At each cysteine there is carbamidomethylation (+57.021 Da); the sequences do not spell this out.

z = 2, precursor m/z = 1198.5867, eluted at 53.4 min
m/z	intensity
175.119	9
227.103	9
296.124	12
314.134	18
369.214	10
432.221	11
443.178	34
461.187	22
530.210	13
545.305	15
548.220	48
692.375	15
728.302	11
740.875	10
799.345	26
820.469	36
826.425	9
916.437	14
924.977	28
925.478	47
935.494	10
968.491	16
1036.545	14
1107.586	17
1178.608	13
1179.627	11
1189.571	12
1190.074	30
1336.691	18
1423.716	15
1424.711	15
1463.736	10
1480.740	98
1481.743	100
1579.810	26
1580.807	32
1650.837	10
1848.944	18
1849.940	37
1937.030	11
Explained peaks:
| m/z | ion |
|---|---|
| 175.119 | y(1) |
| 432.221 | y(3) |
| 545.305 | y(4) |
| 692.375 | y(5) |
| 820.469 | y(6) |
| 935.494 | y(7) |
| 1036.545 | y(8) |
| 1107.586 | y(9) |
| 1178.608 | y(10) |
| 1336.691 | y(12) |
| 1423.716 | y(13) |
| 1480.740 | y(14) |
| 740.875 | y(14)++ |
| 1579.810 | y(15) |
| 1650.837 | y(16) |
| 1848.944 | y(18) |
| 924.977 | y(18)++ |
| 968.491 | y(19)++ |
| 461.187 | b(4) |
| 548.220 | b(5) |
| 916.437 | b(9) |
| 227.103 | b(2)-H2O |
| 314.134 | b(3)-H2O |
| 443.178 | b(4)-H2O |
| 530.210 | b(5)-H2O |
| 728.302 | b(7)-H2O |
| 799.345 | b(8)-H2O |
| 1189.571 | precursor-H2O++ |
| 1190.074 | precursor-NH3++ |
| 369.214 | internal PTAV |
| 925.478 | y(18)++ isotope |
| 1424.711 | y(13) isotope |
| 1481.743 | y(14) isotope |
| 1580.807 | y(15) isotope |
| 1849.940 | y(18) isotope |
Suggested sequence: [Acetyl]-TTSESPTAVGSGTAATDKFLQER
How sure: confident, 99%
PTMs: acetylation on the N-terminus
Chemical formula: C100H162N28O40
Error: +3.6 ppm
Backbone bonds with an ion: 16 of 22
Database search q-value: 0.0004
Order not fixed by the main ion series: T1-E4, P6-T7, G12-T13, Q21-E22

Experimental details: Cleavage enzyme: trypsin. Instrument = Q Exactive; fragmentation = HCD.